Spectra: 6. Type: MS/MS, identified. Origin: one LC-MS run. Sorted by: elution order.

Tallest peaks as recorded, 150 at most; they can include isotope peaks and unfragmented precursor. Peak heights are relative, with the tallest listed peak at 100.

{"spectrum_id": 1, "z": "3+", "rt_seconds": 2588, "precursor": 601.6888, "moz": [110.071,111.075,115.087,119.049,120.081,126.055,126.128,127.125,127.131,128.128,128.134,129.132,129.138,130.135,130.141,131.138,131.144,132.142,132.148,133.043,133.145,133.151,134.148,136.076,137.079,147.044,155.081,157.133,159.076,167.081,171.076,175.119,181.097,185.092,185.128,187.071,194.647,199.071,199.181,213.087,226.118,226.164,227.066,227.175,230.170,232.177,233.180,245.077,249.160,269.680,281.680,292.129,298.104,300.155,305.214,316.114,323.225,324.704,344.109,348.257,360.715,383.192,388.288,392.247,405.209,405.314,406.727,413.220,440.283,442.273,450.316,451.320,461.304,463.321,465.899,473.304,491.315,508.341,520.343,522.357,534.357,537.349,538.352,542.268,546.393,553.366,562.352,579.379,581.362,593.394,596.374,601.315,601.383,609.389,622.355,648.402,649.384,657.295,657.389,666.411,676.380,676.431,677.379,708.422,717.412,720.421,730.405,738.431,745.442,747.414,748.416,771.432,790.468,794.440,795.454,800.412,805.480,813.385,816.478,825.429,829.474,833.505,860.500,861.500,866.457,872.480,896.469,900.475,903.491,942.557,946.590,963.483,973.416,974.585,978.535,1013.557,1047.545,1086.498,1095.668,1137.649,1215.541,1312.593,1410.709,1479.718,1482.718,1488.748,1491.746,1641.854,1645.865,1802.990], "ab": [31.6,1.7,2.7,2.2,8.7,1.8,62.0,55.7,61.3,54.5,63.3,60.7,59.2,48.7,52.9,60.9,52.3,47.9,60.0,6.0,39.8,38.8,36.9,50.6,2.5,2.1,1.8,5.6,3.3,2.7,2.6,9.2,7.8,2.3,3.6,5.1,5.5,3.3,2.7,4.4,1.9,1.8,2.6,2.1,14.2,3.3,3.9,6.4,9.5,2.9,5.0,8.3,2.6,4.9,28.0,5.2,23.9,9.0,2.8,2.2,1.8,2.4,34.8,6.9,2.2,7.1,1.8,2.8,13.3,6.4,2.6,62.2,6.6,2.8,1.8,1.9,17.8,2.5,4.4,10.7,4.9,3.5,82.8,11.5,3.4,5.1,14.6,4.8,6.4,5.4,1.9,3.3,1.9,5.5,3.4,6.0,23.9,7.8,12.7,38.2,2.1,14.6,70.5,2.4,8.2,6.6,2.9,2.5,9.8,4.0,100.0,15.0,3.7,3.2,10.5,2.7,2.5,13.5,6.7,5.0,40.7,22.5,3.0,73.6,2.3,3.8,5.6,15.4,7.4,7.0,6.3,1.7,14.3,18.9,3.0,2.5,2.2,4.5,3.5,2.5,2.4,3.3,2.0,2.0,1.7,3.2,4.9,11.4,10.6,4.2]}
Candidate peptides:
  K[+304.2071]EDALLYQSK[+304.2071], 98%
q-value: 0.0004
Protein: Emerin (Emd, Q63190)
Position in protein: 80-89
Taxon: Rattus norvegicus
Fragment matches: 748.416 -> b4+ | 538.352 -> y2+ | 861.500 -> b5+ | 677.379 -> b3+ | 128.134 -> tag reporter | 451.320 -> y1+ | 126.128 -> tag reporter | 127.131 -> tag reporter | 131.138 -> tag reporter | 129.132 -> tag reporter | 132.148 -> tag reporter | 129.138 -> tag reporter | 127.125 -> tag reporter | 128.128 -> tag reporter | 130.141 -> tag reporter | 131.144 -> tag reporter | 136.076 -> imm(Y) | 130.135 -> tag reporter | 132.142 -> tag reporter | 829.474 -> y4+ | 133.145 -> tag reporter | 133.151 -> tag reporter | 666.411 -> y3+ | 134.148 -> tag reporter | 305.214 -> cleaved tag | 649.384 -> a3+ | 833.505 -> a5+ | 974.585 -> b6+ | 562.352 -> b2+ | 324.704 -> y3-H2O++ | 292.129 -> internal YQ | 405.314 -> a1+ | 942.557 -> y5+ | 720.421 -> a4+ | 245.077 -> internal ED | 946.590 -> a6+ | 648.402 -> y3-H2O+ | 157.133 -> internal AL-CO | 316.114 -> internal EDA | 187.071 -> internal DA | 281.680 -> b2++ | 300.155 -> internal DAL | 534.357 -> a2+ | 520.343 -> y2-H2O+ | 185.128 -> internal AL | 159.076 -> internal DA-CO | 730.405 -> b4-H2O+ | 269.680 -> y2++ | 199.181 -> internal LL-CO | 298.104 -> internal EDA-H2O | 227.066 -> internal ED-H2O | 137.079 -> imm(Y) 13C | 1137.649 -> b7+ | 227.175 -> internal LL | 226.164 -> y1++ | 406.727 -> y4-NH3++

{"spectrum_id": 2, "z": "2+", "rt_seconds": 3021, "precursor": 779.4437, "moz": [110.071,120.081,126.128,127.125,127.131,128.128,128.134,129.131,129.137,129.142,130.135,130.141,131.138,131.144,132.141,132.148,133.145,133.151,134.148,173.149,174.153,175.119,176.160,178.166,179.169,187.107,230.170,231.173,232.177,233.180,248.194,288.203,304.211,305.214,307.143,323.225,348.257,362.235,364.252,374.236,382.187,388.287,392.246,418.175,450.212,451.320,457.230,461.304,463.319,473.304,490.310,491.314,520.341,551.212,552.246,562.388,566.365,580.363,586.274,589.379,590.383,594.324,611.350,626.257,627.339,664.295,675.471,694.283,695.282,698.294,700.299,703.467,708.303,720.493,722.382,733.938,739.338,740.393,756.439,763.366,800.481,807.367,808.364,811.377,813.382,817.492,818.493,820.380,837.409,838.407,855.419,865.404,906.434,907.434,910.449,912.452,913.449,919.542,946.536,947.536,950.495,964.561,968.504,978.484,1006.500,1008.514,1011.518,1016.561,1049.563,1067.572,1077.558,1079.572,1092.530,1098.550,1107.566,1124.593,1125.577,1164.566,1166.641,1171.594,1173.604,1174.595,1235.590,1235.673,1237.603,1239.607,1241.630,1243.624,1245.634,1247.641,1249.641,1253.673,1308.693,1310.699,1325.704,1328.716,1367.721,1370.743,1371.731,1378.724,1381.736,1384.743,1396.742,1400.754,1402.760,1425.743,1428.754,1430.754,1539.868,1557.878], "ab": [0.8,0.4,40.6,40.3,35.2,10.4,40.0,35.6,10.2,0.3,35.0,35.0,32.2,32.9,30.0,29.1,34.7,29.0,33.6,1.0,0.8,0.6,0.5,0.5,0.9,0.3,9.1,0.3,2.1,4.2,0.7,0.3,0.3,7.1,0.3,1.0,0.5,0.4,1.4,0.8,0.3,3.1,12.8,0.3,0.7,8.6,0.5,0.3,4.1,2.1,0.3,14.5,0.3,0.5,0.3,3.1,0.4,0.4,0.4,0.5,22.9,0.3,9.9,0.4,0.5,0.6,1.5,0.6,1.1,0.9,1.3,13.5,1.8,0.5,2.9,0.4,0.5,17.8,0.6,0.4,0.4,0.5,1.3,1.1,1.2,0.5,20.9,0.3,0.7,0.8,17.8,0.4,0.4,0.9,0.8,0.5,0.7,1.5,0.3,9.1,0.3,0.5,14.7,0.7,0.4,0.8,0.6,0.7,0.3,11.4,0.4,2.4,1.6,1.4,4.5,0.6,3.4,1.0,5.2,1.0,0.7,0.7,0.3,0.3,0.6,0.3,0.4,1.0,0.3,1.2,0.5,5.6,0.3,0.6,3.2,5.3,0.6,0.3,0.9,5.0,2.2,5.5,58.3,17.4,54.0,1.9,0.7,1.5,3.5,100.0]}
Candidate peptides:
  [+304.2071]-SVVIDEC[+57.0215]K[+304.2071], 99%
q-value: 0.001
Fragment matches: 1557.878 -> precursor+ | 126.128 -> tag reporter | 127.125 -> tag reporter | 128.134 -> tag reporter | 129.131 -> tag reporter | 127.131 -> tag reporter | 130.135 -> tag reporter | 130.141 -> tag reporter | 133.145 -> tag reporter | 134.148 -> tag reporter | 131.144 -> tag reporter | 131.138 -> tag reporter | 132.141 -> tag reporter | 132.148 -> tag reporter | 133.151 -> tag reporter | 590.383 -> b3+ | 818.493 -> b5+ | 740.393 -> y3+ | 855.419 -> y4+ | 968.504 -> y5+ | 491.314 -> b2+ | 703.467 -> b4+ | 392.246 -> b1+ | 1067.572 -> y6+ | 128.128 -> tag reporter | 129.137 -> tag reporter | 611.350 -> y2+ | 947.536 -> b6+ | 451.320 -> y1+ | 305.214 -> cleaved tag | 1166.641 -> y7+ | 1107.566 -> b7+ | 463.319 -> a2+ | 562.388 -> a3+ | 722.382 -> y3-H2O+ | 1079.572 -> a7+ | 473.304 -> b2-H2O+ | 919.542 -> a6+ | 675.471 -> a4+ | 364.252 -> a1+ | 837.409 -> y4-H2O+ | 457.230 -> internal VIDE | 800.481 -> b5-H2O+ | 1049.563 -> y6-H2O+ | 594.324 -> y2-NH3+ | 950.495 -> y5-H2O+ | 129.142 -> tag reporter

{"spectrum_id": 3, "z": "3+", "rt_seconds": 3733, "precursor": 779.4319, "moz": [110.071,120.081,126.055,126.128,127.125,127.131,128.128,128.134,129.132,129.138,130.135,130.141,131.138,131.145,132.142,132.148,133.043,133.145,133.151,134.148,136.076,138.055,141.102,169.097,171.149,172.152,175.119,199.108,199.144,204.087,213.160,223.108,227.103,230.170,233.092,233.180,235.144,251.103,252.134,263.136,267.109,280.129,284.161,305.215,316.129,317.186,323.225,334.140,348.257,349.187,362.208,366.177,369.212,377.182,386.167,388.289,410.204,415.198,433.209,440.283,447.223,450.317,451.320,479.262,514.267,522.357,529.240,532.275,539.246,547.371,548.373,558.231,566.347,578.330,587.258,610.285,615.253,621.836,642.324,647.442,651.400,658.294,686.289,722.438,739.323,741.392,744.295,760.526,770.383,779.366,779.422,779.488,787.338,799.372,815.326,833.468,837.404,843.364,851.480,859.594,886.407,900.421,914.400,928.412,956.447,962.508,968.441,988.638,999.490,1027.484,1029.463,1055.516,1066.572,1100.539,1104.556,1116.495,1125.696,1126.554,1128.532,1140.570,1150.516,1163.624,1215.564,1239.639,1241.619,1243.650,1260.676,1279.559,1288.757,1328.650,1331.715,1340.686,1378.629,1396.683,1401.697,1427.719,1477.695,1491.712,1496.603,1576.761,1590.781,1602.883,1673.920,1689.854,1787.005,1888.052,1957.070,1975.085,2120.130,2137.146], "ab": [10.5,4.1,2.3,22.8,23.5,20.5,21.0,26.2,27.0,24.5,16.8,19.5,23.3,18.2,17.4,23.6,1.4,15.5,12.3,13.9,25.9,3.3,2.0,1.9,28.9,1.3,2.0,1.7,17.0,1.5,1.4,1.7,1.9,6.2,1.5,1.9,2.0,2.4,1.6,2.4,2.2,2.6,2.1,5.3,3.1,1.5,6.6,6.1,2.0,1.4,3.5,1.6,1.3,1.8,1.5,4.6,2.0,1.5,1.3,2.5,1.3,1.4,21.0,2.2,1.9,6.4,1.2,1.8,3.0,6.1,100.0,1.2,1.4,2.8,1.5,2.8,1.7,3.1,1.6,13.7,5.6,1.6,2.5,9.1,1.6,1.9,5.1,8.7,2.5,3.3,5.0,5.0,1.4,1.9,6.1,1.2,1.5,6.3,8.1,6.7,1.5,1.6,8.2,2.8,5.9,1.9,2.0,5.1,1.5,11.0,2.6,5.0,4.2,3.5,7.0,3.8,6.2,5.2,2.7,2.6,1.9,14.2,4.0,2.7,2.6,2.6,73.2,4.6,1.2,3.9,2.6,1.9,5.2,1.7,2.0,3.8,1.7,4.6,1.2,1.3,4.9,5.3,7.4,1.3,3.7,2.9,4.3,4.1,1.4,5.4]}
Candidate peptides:
  VVYSTLAGEQYHEVLVPK[+304.2071], 99%
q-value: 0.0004
Protein: Tenascin-R (Tnr, Q05546)
Position in protein: 625-642
Taxon: Rattus norvegicus
Fragment matches: 548.373 -> y2+ | 171.149 -> a2+ | 129.132 -> tag reporter | 128.134 -> tag reporter | 136.076 -> imm(Y) | 129.138 -> tag reporter | 132.148 -> tag reporter | 127.125 -> tag reporter | 131.138 -> tag reporter | 126.128 -> tag reporter | 128.128 -> tag reporter | 451.320 -> y1+ | 127.131 -> tag reporter | 130.141 -> tag reporter | 131.145 -> tag reporter | 132.142 -> tag reporter | 199.144 -> b2+ | 130.135 -> tag reporter | 133.145 -> tag reporter | 134.148 -> tag reporter | 647.442 -> y3+ | 133.151 -> tag reporter | 110.071 -> imm(H) | 760.526 -> y4+ | 1673.920 -> y12+ | 859.594 -> y5+ | 1125.696 -> y7+ | 1602.883 -> y11+ | 305.215 -> cleaved tag | 988.638 -> y6+ | 1957.070 -> y15-H2O+ | 1975.085 -> y15+ | 1787.005 -> y13+ | 362.208 -> b3+ | 1888.052 -> y14+ | 251.103 -> internal YS | 479.262 -> internal HEVL | 267.109 -> internal HE | 532.275 -> b5-H2O+ | 1477.695 -> b13+ | 223.108 -> internal YS-CO | 366.177 -> internal HEV | 233.092 -> internal YS-H2O | 386.167 -> internal AGEQ | 213.160 -> internal VL | 2120.130 -> y16-H2O+ | 1576.761 -> b14+ | 1689.854 -> b15+ | 172.152 -> a2+ 13C | 529.240 -> internal YHEV | 1288.757 -> y8+ | 558.231 -> internal EQYH

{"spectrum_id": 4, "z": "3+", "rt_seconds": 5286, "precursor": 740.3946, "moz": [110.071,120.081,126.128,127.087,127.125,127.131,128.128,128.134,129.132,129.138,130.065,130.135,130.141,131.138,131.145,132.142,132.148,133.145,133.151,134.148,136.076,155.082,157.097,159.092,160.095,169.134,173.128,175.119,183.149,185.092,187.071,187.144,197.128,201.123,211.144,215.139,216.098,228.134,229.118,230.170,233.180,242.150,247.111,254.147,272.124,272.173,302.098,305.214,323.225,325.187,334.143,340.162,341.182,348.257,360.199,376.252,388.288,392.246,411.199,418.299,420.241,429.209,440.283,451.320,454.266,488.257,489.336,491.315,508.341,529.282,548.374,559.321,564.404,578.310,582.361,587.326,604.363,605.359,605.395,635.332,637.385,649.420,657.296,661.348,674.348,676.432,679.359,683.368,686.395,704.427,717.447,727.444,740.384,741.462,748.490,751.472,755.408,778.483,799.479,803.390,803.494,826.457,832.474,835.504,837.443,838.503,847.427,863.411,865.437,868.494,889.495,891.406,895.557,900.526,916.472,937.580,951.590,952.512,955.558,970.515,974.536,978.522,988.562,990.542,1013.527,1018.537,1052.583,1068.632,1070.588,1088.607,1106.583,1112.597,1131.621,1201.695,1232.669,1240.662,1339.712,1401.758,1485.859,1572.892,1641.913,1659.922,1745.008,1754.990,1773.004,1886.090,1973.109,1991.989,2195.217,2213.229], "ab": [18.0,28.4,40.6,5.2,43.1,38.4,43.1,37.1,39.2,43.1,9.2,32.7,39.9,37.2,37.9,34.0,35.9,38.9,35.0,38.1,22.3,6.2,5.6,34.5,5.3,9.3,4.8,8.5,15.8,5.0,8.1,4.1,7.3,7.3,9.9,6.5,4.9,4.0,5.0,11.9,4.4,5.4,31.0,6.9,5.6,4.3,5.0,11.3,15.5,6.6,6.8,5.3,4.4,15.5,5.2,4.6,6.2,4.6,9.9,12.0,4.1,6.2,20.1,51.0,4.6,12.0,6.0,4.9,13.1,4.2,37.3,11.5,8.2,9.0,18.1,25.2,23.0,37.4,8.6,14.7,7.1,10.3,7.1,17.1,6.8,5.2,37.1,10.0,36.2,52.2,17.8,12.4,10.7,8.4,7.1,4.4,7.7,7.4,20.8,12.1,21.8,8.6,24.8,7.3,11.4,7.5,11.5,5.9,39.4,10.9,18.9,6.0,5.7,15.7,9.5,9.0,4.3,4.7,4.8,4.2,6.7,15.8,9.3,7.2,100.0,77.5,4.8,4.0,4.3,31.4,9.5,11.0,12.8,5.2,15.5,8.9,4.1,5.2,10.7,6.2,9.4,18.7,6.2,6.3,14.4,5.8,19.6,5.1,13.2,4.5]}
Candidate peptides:
  [+304.2071]-DASTWIQVPLEDTVSPR selected as M+1, 99%
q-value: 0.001
Protein: Interleukin-6 receptor subunit beta (Il6st, P40190)
Position in protein: 264-280
Taxon: Rattus norvegicus
Fragment matches: 1013.527 -> y9+ | 129.138 -> tag reporter | 127.125 -> tag reporter | 128.128 -> tag reporter | 126.128 -> tag reporter | 130.141 -> tag reporter | 865.437 -> b5+ | 129.132 -> tag reporter | 133.145 -> tag reporter | 127.131 -> tag reporter | 134.148 -> tag reporter | 131.145 -> tag reporter | 131.138 -> tag reporter | 128.134 -> tag reporter | 679.359 -> b4+ | 132.148 -> tag reporter | 133.151 -> tag reporter | 159.092 -> imm(W) | 132.142 -> tag reporter | 130.135 -> tag reporter | 661.348 -> b4-H2O+ | 978.522 -> b6+ | 803.390 -> y7+ | 559.321 -> y5+ | 847.427 -> b5-H2O+ | 837.443 -> a5+ | 305.214 -> cleaved tag | 1112.597 -> y10+ | 1106.583 -> b7+ | 916.472 -> y8+ | 578.310 -> b3+ | 1240.662 -> y11+ | 175.119 -> y1+ | 674.348 -> y6+ | 325.187 -> internal QVP | 160.095 -> imm(W) 13C | 392.246 -> a1+ | 272.173 -> y2+ | 420.241 -> b1+

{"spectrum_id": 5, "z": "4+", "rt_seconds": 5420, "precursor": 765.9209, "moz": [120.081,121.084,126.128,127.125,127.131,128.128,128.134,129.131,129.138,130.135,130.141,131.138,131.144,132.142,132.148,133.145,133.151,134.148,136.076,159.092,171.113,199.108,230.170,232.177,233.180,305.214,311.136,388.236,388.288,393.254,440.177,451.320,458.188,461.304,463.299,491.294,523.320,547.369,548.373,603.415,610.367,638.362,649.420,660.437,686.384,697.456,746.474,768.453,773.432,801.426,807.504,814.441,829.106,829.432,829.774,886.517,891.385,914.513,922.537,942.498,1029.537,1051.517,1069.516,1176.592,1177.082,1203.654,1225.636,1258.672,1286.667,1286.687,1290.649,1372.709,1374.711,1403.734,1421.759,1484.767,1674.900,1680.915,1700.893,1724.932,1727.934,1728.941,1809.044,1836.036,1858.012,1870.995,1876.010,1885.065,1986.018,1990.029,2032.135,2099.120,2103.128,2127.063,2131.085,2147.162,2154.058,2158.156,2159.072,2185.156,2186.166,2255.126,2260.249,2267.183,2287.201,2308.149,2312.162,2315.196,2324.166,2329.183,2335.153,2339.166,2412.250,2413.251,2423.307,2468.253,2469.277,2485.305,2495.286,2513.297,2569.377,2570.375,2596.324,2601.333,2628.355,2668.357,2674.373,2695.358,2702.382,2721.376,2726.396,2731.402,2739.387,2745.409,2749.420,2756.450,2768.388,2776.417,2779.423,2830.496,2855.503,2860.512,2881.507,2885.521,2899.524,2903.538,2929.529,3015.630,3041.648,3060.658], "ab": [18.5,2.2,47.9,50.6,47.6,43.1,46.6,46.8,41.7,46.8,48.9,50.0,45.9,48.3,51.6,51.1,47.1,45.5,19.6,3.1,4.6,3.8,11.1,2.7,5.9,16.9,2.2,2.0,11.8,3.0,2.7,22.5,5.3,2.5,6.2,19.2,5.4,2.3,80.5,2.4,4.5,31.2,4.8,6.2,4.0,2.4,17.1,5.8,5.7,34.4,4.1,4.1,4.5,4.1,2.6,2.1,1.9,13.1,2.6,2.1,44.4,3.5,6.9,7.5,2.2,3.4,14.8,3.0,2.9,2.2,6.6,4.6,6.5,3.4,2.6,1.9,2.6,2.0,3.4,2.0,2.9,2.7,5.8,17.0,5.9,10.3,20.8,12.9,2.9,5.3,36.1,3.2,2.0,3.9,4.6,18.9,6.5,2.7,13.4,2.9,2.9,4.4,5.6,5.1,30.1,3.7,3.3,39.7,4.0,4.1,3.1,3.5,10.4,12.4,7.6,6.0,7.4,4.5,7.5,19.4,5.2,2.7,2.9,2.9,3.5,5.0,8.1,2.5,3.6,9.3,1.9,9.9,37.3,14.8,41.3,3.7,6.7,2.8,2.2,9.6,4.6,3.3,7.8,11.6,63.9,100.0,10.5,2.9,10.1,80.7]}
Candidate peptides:
  [+304.2071]-WFYIDFGGLK[+304.2071]PSGSEPTPK[+304.2071] and a sodium ion in place of a proton (+21.982 Da), position not fixed by the fragments, 90%
Protein: Electrogenic aspartate/glutamate antiporter SLC25A12, mitochondrial (Slc25a12, F1LX07)
Position in protein: 603-621
Taxon: Rattus norvegicus
Fragment matches: 3060.658 -> precursor+ | 548.373 -> y2+ | 132.148 -> tag reporter | 133.145 -> tag reporter | 127.125 -> tag reporter | 131.138 -> tag reporter | 130.141 -> tag reporter | 132.142 -> tag reporter | 126.128 -> tag reporter | 127.131 -> tag reporter | 133.151 -> tag reporter | 129.131 -> tag reporter | 130.135 -> tag reporter | 128.134 -> tag reporter | 131.144 -> tag reporter | 134.148 -> tag reporter | 1029.537 -> b5+ | 128.128 -> tag reporter | 129.138 -> tag reporter | 2315.196 -> b15+ | 2032.135 -> y14+ | 801.426 -> b3+ | 638.362 -> b2+ | 2287.201 -> a15+ | 451.320 -> y1+ | 136.076 -> imm(Y) | 2513.297 -> b17+ | 491.294 -> b1+ | 2147.162 -> y15+ | 120.081 -> imm(F) | 746.474 -> y4+ | 1836.036 -> b10+ | 305.214 -> cleaved tag | 1225.636 -> y9+ | 914.513 -> b4+ | 1885.065 -> y13+ | 2413.251 -> b16+ 13C | 2412.250 -> b16+ | 2423.307 -> y17+ | 2495.286 -> b17-H2O+ | 1290.649 -> b8+ | 463.299 -> a1+ | 660.437 -> internal GGLK[+304.2071] | 773.432 -> a3+ | 2260.249 -> y16+ | 649.420 -> y3+ | 171.113 -> internal GL | 610.367 -> a2+ | 2485.305 -> a17+ | 199.108 -> internal PT | 1403.734 -> b9+ | 1203.654 -> y17-NH3++ | 159.092 -> imm(W) | 603.415 -> internal GLK[+304.2071] | 121.084 -> imm(F) 13C | 886.517 -> a4+

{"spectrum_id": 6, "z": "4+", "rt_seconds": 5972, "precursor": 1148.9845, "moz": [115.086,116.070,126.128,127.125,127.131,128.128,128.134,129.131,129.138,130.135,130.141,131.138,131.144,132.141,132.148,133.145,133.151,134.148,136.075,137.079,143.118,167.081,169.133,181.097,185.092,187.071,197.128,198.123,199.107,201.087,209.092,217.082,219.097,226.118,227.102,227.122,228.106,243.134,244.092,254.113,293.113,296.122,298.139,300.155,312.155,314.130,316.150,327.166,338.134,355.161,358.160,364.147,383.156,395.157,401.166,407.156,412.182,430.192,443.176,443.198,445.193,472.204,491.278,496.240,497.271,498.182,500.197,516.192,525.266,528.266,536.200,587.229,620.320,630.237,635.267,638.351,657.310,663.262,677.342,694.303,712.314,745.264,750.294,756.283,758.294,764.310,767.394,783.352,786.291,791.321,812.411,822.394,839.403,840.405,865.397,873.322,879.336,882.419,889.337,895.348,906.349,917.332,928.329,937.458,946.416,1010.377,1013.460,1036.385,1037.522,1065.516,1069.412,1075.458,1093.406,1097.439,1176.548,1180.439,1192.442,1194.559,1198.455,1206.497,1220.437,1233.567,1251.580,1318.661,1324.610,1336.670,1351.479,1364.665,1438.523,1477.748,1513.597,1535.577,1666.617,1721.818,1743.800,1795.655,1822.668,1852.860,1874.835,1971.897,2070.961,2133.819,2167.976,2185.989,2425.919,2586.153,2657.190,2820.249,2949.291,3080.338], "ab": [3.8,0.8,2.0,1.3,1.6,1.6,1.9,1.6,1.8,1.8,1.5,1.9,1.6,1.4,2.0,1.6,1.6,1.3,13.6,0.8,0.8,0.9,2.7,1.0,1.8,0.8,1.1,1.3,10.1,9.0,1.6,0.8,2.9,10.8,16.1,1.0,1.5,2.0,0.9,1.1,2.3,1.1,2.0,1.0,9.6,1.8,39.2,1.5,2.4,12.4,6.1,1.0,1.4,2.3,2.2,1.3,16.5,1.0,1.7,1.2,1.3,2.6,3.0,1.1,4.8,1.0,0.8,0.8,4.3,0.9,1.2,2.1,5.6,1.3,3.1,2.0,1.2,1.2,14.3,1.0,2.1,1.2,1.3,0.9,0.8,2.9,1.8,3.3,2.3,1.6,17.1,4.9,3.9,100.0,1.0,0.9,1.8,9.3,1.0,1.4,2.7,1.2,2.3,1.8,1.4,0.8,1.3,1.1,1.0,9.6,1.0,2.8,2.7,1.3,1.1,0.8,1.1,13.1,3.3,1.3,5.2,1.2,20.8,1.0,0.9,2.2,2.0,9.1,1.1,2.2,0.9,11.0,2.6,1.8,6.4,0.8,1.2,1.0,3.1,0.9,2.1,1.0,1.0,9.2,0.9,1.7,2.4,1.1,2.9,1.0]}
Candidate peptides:
  [+304.2071]-GEEGYPQEGILEDMPVDPSSEAYEMPSEEGYQDYEPEA and a sodium ion in place of a proton (+21.982 Da), position not fixed by the fragments, 90%
Protein: Alpha-synuclein (Snca, P37377)
Position in protein: 103-140
Taxon: Rattus norvegicus
Fragment matches: 840.405 -> b5+ | 316.150 -> y3+ | 1251.580 -> b9+ | 812.411 -> a5+ | 412.182 -> internal PQEG | 227.102 -> internal EP | 677.342 -> b4+ | 136.075 -> imm(Y) | 1194.559 -> b8+ | 355.161 -> internal PQE | 226.118 -> internal PQ | 199.107 -> internal EP-CO | 1065.516 -> b7+ | 312.155 -> internal PVD | 2185.989 -> b17+ | 1364.665 -> b10+ | 201.087 -> y2-H2O+ | 1743.800 -> b13+ | 620.320 -> b3+ | 822.394 -> b5-H2O+ | 525.266 -> internal PQEGI | 635.267 -> internal PSSEAY | 1874.835 -> b14+ | 491.278 -> b2+ | 219.097 -> y2+ | 2949.291 -> b24+ | 169.133 -> internal PV-CO | 472.204 -> internal PSSEA | 2657.190 -> b22+ | 293.113 -> internal YE | 401.166 -> internal PSSE | 1477.748 -> b11+ | 1336.670 -> a10+ | 2070.961 -> b16+ | 298.139 -> y3-H2O+ | 132.148 -> tag reporter | 126.128 -> tag reporter | 638.351 -> internal PQEGIL | 131.138 -> tag reporter | 128.134 -> tag reporter | 130.135 -> tag reporter | 129.138 -> tag reporter | 937.458 -> b6+ | 185.092 -> internal PS | 2586.153 -> b21+ | 443.176 -> internal PSEE | 127.131 -> tag reporter | 209.092 -> internal EP-H2O | 133.145 -> tag reporter | 128.128 -> tag reporter | 131.144 -> tag reporter | 129.131 -> tag reporter | 133.151 -> tag reporter | 228.106 -> internal EP 13C | 130.141 -> tag reporter | 132.141 -> tag reporter | 127.125 -> tag reporter | 407.156 -> internal YQD | 198.123 -> internal PQ-CO | 134.148 -> tag reporter | 445.193 -> y4+ | 663.262 -> internal PSEEGY | 1233.567 -> b9-H2O+ | 536.200 -> internal QDYE | 443.198 -> internal DMPV | 2820.249 -> b23+ | 496.240 -> internal PVDPS | 197.128 -> internal PV | 1176.548 -> b8-H2O+ | 2167.976 -> b17-H2O+ | 1037.522 -> a7+ | 227.122 -> internal PQ 13C | 300.155 -> internal EGI | 3080.338 -> b25+ | 1513.597 -> y13+ | 244.092 -> internal QD | 167.081 -> internal PS-H2O | 1971.897 -> b15+ | 217.082 -> internal SE | 187.071 -> internal EG | 500.197 -> internal PSEEG | 137.079 -> imm(Y) 13C

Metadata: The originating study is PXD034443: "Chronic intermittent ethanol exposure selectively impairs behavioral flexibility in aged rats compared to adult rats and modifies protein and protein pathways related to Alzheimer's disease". Biological source: Rattus norvegicus. The sample: material: hippocampus; time: young adult (8 weeks old at start); tmt mix: ethanol gavage and water gavage rats; fraction: 23. The protease used was trypsin. The spectra were recorded on Q Exactive HF.